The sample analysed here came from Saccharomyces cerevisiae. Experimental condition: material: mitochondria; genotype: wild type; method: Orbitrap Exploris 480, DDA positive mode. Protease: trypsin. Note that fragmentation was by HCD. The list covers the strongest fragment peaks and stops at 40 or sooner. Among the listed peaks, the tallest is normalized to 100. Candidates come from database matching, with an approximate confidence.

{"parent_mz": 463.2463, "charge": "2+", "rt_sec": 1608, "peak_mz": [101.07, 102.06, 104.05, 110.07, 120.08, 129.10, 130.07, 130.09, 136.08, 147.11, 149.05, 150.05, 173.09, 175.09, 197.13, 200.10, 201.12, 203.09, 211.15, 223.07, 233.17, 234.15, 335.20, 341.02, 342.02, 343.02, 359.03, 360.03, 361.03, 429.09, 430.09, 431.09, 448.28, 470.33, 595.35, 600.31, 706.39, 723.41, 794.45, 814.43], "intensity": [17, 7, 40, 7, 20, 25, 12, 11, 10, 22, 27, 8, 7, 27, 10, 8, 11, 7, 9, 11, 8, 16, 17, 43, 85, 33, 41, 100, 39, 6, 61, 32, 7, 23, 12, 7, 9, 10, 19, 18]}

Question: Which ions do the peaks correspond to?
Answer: 104.05 imm. M | 175.09 a2 | 129.10 y1-H2O | 147.11 y1 | 120.08 imm. F | 794.45 y7 | 335.20 y3 | 101.07 imm. Q | 234.15 y2 | 595.35 y5 | 130.09 y1-NH3 | 723.41 y6 | 706.39 y6-NH3 | 203.09 b2 | 448.28 y4

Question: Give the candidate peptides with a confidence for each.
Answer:
1) MAQFITSK, confident

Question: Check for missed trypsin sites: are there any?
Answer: Zero missed sites.

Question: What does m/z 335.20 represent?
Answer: Ion y3 is the peak at m/z 335.20: the last 3 residues (TSK), charge 1+.

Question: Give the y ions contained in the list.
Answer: y1, y2, y3, y4, y5, y6 and y7.

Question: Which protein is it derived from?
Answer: 3-methyl-2-oxobutanoate hydroxymethyltransferase (ECM31, P38122), residues 218 to 225.